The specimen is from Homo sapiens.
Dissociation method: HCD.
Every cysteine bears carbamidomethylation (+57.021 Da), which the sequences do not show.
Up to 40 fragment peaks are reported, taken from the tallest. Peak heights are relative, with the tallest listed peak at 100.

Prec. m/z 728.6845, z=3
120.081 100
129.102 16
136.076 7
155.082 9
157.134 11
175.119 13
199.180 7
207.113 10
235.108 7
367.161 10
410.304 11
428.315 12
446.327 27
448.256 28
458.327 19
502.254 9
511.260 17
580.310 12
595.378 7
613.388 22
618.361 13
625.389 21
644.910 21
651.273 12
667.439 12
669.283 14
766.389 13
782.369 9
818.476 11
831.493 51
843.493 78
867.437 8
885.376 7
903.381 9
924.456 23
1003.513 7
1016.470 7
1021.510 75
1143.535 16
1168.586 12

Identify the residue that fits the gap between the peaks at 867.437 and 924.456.
Subtraction gives 57.019, which matches the residue mass of glycine (G) (57.021).

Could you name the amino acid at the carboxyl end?
The residue is arginine (R).

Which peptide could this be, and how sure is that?
FSPPGDTNSLFPGTWYLER
ID confidence: high

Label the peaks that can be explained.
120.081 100 immonium F
129.102 16 ?
136.076 7 immonium Y
155.082 9 internal PG
157.134 11 ?
175.119 13 y1
199.180 7 ?
207.113 10 a2
235.108 7 b2
367.161 10 internal PPGD
410.304 11 ?
428.315 12 ?
446.327 27 ?
448.256 28 ?
458.327 19 ?
502.254 9 y8-18^2
511.260 17 y8^2
580.310 12 y4
595.378 7 ?
613.388 22 ?
618.361 13 ?
625.389 21 ?
644.910 21 ?
651.273 12 ?
667.439 12 ?
669.283 14 ?
766.389 13 y5
782.369 9 ?
818.476 11 ?
831.493 51 ?
843.493 78 ?
867.437 8 y6
885.376 7 b9-18
903.381 9 b9
924.456 23 y7
1003.513 7 ?
1016.470 7 b10
1021.510 75 y8
1143.535 16 ?
1168.586 12 y9